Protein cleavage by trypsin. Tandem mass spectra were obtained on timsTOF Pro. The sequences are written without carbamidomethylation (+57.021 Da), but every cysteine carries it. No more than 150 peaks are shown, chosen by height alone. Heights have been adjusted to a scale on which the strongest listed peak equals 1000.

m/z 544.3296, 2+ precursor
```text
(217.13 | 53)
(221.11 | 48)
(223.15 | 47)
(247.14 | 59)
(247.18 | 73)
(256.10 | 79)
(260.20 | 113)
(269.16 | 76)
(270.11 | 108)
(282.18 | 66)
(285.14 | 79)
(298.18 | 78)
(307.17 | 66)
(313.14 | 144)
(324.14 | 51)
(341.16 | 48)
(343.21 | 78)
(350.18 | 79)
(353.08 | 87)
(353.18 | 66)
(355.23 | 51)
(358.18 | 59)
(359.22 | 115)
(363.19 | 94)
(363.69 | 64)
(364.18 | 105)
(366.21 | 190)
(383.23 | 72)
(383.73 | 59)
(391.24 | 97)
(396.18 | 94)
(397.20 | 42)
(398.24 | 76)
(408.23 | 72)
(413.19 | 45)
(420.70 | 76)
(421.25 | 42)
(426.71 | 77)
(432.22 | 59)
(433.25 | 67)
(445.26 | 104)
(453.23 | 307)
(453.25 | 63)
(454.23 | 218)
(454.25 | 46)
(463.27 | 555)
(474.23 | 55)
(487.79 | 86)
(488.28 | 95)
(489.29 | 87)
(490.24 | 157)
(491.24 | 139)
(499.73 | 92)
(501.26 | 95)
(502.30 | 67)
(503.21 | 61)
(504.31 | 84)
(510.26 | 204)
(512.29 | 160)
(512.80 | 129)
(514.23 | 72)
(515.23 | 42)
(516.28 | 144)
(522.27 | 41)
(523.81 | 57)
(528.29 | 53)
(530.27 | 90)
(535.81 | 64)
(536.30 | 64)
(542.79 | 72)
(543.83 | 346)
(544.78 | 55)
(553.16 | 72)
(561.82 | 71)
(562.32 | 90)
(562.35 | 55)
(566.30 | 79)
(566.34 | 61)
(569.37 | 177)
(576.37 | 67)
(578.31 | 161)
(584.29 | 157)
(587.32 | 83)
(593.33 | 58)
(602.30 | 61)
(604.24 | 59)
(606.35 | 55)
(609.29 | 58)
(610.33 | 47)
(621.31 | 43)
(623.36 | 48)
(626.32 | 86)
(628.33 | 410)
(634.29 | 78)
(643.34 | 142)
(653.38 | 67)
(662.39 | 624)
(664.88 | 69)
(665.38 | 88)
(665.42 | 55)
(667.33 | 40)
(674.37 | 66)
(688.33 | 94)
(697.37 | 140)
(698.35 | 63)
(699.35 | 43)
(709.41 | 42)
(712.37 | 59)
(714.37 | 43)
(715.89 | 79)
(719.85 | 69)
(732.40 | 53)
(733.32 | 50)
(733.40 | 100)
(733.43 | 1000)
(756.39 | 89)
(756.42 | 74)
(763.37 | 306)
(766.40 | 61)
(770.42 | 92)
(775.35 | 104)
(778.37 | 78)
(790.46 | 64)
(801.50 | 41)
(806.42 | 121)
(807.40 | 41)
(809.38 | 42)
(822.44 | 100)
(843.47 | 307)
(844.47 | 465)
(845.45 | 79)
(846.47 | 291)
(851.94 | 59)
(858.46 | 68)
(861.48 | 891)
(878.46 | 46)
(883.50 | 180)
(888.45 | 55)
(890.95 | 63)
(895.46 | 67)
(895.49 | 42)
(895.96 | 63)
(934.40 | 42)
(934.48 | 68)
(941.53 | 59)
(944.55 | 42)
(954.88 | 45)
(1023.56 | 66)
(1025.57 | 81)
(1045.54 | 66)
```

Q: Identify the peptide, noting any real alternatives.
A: LLQASALMLK
Match probability: 0.99

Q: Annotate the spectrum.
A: 733.43 (y7); 861.48 (y8); 662.39 (y6); 844.47 (y8-NH3); 843.47 (y8-H2O); 260.20 (y2); 391.24 (y3); 487.79 (y9^2); 535.81 (prec-NH3^2); 566.34 (b6-H2O); 941.53 (b9); 355.23 (b3)

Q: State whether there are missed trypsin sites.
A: No missed sites.

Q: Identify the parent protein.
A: Glucoamylase (CCNA_02365, A0A0H3C8W2), residues 310 to 319.

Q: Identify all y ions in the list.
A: y2, y3, y6, y7, y8 and y9.